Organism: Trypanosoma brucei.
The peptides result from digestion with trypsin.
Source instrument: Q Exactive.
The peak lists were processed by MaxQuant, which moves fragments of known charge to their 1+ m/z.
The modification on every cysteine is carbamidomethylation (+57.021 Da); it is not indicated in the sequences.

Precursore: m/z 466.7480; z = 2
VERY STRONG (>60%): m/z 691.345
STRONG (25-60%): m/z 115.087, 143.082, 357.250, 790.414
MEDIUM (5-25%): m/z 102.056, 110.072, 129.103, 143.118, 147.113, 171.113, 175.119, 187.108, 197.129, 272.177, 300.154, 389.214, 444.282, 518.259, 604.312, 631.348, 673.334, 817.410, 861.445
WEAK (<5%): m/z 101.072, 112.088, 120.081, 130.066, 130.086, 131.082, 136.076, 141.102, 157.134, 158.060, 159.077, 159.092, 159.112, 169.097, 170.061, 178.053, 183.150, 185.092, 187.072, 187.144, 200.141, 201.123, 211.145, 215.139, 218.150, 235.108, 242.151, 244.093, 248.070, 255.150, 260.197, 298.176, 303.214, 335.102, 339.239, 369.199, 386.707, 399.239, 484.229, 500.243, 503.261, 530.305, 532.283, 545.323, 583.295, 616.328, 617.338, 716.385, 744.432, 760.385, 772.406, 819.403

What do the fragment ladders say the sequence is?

Neutral mass 931.481 Da (precursor m/z 466.7480, 2+).

y ladder, starting at 19.018 for water plus a proton, read from the C-terminus:
y1 147.113: +128.095 = K
y2 260.197: +113.084 = L/I
y3 357.250: +97.053 = P
y4 444.282: +87.032 = S
y5 604.312: +160.030 = C(+57.02)
y6 691.345: +87.033 = S
y7 790.414: +99.069 = V
y8 861.445: +71.031 = A
What is left from the last y ion to MH+: 71.04 = A

b series read N-terminus first; origin at a proton (1.007):
b2 143.082: +142.075 = perhaps A + A
b3 242.151: +99.069 = V

The match is AAVSCSPLK (calculated mass 931.480 Da). The steps do not tell L from I, so the letters chosen there are not shown by the ladders.

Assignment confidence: 99%
Peak identities: a2 at 115.087 | y1-18 at 129.103 | y1-17 at 130.086 | b2 at 143.082 | internal AV-28 at 143.118 | y1 at 147.113 | internal VS-28 at 159.112 | internal VS-18 at 169.097 | internal AV at 171.113 | internal PL-28 at 183.150 | internal SP at 185.092 | internal VS at 187.108 | internal PL at 211.145 | b3 at 242.151 | internal SC at 248.070 | y2 at 260.197 | internal SPL at 298.176 | internal SCS at 335.102 | y3-18 at 339.239 | y3 at 357.250 | y7-18(2+) at 386.707 | y4 at 444.282 | y5 at 604.312 | y6-18 at 673.334 | y6 at 691.345 | y7-18 at 772.406 | y7 at 790.414 | y8 at 861.445